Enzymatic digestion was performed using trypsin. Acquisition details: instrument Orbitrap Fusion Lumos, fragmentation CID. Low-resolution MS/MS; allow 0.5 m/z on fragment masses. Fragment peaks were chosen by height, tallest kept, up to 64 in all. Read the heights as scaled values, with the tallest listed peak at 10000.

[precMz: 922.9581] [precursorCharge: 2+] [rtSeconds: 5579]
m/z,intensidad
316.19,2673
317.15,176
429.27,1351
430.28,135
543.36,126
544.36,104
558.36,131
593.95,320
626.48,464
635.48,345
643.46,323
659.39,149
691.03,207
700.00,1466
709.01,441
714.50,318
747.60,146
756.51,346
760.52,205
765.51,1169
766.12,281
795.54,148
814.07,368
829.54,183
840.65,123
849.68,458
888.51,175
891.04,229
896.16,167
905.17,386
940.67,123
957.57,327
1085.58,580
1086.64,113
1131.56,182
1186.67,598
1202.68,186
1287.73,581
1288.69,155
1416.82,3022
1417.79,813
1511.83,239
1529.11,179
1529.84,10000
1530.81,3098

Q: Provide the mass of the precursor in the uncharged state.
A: 1843.902 Da, calculated as (m/z − 1.00728) × 2.

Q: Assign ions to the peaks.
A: 316.19 is y3 +PAE, 558.36 is y5 +EL, 659.39 is y6 +T, 760.52 is y7 +T, 1416.82 is y13, 643.46 is b4, 714.50 is b5 +A, 829.54 is b6 +D, 957.57 is b7 +Q, 1085.58 is b8 +Q, 1186.67 is b9 +T, 1287.73 is b10 +T, 1529.84 is b12 +EL, 626.48 is b4-NH3, 1511.83 is b12-H2O, 429.27 is y4 or b2, 1086.64 is b8+i, 1288.69 is b10+i, 1417.79 is y13+i, 1530.81 is b12+i

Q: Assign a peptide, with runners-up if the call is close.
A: (tmt)-QADVADQQTTELPAE [0.99]

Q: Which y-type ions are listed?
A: y3, y5, y6, y7 and y13.

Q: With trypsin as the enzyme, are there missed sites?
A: The peptide contains none.

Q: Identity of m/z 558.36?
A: The ion observed at m/z 558.36 is y5. It represents the last 5 residues (ELPAE), charge 1+.